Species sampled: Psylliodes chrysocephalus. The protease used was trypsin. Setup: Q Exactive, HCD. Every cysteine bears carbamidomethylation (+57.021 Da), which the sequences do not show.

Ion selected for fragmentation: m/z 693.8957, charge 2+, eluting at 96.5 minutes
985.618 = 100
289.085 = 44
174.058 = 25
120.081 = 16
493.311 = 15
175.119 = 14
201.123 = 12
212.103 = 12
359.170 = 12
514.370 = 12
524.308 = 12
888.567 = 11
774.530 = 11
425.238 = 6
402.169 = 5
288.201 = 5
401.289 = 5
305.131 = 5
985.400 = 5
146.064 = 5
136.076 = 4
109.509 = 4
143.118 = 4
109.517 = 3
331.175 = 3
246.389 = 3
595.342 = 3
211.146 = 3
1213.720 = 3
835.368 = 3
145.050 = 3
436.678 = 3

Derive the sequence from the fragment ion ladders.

The precursor's neutral mass is 1385.777 Da, given m/z 693.8957 and charge 2+.

y ions read from the C-terminal end; the starting point is water plus a proton (19.018):
y1 175.119: +156.101 = R
y2 288.201: +113.082 = L/I
y3 401.289: +113.088 = L/I
y4 514.370: +113.081 = L/I
y6 774.530: +260.160 = tentatively F + L/I, order unknown
y7 888.567: +114.037 = N
y8 985.618: +97.051 = P
y10 1213.720: +228.102 = tentatively D + L/I, or E + V, or M + P, or N + N, order unknown
Subtracting the last y ion from MH+: 173.06 = M with the terminal +42.01

From a start of one proton (1.007), the b ions read from the N-terminal end:
b1 174.058: +173.051 = M with the terminal +42.01
b2 289.085: +115.027 = D
b3 402.169: +113.084 = L/I

That gives [Acetyl]-MDLPN(260.160 Da)LLLR; these steps do not settle the rest. L is written for L/I.

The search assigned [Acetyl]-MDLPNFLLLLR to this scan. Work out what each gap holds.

260.160 = FL (calculated 260.152)
Peptide mass: 1385.774 Da (calculated).

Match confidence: near certain
Fragment ions:
175.119 → y1
288.201 → y2
401.289 → y3
514.370 → y4
774.530 → y6
888.567 → y7
985.618 → y8
493.311 → y8++
1213.720 → y10
174.058 → b1
289.085 → b2
402.169 → b3
146.064 → a1
211.146 → internal-LP
212.103 → internal-PN
359.170 → internal-PNF
120.081 → immonium F